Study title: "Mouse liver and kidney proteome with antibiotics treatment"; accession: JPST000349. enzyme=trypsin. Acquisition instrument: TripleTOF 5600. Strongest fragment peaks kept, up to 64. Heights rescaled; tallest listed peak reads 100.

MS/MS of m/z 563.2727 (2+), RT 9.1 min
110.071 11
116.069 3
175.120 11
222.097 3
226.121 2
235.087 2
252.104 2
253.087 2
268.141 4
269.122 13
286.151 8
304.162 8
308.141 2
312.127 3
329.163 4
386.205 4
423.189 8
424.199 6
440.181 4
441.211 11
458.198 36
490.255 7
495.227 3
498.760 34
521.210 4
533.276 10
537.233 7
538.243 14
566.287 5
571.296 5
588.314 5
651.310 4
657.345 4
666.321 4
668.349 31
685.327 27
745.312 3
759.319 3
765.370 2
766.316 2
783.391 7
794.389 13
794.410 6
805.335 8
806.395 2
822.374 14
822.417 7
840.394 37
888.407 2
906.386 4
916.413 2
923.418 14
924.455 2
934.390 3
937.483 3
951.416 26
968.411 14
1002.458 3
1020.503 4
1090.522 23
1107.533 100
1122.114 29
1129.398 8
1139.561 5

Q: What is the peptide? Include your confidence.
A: ERGDINHER (99%)

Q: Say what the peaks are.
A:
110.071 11 imm. H
116.069 3 none
175.120 11 y1
222.097 3 none
226.121 2 none
235.087 2 none
252.104 2 none
253.087 2 none
268.141 4 b2-H2O
269.122 13 b2-NH3
286.151 8 b2
304.162 8 y2
308.141 2 none
312.127 3 none
329.163 4 none
386.205 4 none
423.189 8 none
424.199 6 y3-NH3
440.181 4 b4-H2O
441.211 11 none
458.198 36 b4
490.255 7 none
495.227 3 none
498.760 34 y8 2+
521.210 4 none
533.276 10 none
537.233 7 none
538.243 14 y4-NH3
566.287 5 none
571.296 5 none
588.314 5 none
651.310 4 y5-NH3
657.345 4 none
666.321 4 none
668.349 31 y5
685.327 27 b6
745.312 3 none
759.319 3 none
765.370 2 y6-H2O
766.316 2 none
783.391 7 none
794.389 13 a7
794.410 6 none
805.335 8 none
806.395 2 none
822.374 14 b7
822.417 7 none
840.394 37 y7
888.407 2 none
906.386 4 none
916.413 2 none
923.418 14 none
924.455 2 none
934.390 3 b8-NH3
937.483 3 none
951.416 26 b8
968.411 14 none
1002.458 3 none
1020.503 4 none
1090.522 23 none
1107.533 100 none
1122.114 29 none
1129.398 8 none
1139.561 5 none

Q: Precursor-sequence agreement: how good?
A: Expected m/z 563.2734; deviation -1.3 ppm.

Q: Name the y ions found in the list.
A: y1, y2, y5, y7 and y8.

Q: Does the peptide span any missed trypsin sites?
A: n = 1; after R2.

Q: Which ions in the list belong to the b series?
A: b2, b4, b6, b7 and b8.